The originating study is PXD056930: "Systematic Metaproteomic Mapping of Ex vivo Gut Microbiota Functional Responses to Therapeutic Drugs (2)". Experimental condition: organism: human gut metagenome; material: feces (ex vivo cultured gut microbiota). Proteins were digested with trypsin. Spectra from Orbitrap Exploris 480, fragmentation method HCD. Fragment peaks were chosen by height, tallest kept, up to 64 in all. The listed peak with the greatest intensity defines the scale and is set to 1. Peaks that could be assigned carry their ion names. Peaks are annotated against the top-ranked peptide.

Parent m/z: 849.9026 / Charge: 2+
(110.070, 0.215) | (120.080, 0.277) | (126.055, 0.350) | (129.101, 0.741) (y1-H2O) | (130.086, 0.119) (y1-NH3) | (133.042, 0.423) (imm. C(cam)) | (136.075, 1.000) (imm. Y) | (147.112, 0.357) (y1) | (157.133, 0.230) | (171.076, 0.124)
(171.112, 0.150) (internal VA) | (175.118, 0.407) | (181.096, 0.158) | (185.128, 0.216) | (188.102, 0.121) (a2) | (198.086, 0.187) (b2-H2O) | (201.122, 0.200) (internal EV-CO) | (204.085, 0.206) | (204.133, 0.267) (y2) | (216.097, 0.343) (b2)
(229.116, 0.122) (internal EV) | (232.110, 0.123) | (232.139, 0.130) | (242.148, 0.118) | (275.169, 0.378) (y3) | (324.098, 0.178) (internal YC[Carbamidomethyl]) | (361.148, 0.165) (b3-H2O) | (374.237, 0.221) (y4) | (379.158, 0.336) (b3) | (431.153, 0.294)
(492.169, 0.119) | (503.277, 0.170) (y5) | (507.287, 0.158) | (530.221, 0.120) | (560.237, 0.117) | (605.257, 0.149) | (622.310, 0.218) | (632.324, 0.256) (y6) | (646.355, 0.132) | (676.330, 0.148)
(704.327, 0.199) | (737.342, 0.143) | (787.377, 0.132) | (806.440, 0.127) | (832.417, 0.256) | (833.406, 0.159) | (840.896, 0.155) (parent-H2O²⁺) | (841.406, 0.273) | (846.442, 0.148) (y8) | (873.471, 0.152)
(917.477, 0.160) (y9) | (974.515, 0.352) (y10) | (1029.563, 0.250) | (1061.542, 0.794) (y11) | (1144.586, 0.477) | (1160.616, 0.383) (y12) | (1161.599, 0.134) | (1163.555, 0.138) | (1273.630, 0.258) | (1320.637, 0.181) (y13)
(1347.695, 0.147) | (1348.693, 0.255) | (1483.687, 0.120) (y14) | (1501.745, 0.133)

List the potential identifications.
#1 QSYC[Carbamidomethyl]VSGATIEEVAGK | near certain

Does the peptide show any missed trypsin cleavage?
Zero missed sites.

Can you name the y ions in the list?
y1, y2, y3, y4, y5, y6, y8, y9, y10, y11, y12, y13 and y14.

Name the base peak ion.
That peak, m/z 136.075, is imm. Y: the immonium ion of tyrosine.